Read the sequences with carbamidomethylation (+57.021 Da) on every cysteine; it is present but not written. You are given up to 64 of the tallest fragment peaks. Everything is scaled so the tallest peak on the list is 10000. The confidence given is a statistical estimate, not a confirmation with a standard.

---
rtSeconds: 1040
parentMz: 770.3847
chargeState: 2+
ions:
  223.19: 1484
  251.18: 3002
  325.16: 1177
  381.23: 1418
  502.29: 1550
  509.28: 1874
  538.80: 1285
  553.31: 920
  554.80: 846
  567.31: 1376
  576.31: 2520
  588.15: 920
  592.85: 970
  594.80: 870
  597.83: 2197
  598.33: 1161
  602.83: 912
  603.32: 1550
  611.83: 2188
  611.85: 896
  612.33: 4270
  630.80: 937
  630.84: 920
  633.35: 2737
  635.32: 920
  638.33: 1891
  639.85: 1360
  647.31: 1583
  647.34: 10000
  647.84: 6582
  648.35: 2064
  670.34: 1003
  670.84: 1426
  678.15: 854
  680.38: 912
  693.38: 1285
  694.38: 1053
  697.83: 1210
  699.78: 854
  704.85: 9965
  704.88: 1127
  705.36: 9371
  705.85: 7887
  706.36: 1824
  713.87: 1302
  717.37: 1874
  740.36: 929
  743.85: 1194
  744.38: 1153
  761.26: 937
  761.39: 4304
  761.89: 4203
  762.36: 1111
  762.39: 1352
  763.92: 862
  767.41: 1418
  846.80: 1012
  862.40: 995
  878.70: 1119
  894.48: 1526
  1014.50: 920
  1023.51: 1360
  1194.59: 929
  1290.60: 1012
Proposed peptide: HIEQGKTVEEAADL
Estimated confidence: 0.90
Modifications: none
Chemical formula: C65H106N18O25
Theoretical neutral mass: 1538.7577 Da
Bonds covered: 4 of 13
Protein's organism: Homo sapiens
Measured neutral mass: 1538.755 Da
Stretches of unproven order: H1-I2, E3-K6, T7-V8, E9-D13
Assignments: {"a2": 223.19, "b2": 251.18, "y6": 647.34, "b6": 693.38, "b13^2+": 704.85, "precursor-H2O^2+": 761.39, "y10-H2O": 1014.50}

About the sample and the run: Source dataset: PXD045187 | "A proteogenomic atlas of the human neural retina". The analysed material came from Homo sapiens. Recorded for this sample: material: neural retina; clinical group: healthy (no visual impairment). Digestion: chymotrypsin. Measured on timsTOF Pro 2. The fragment scans are low resolution (about ±0.5 m/z).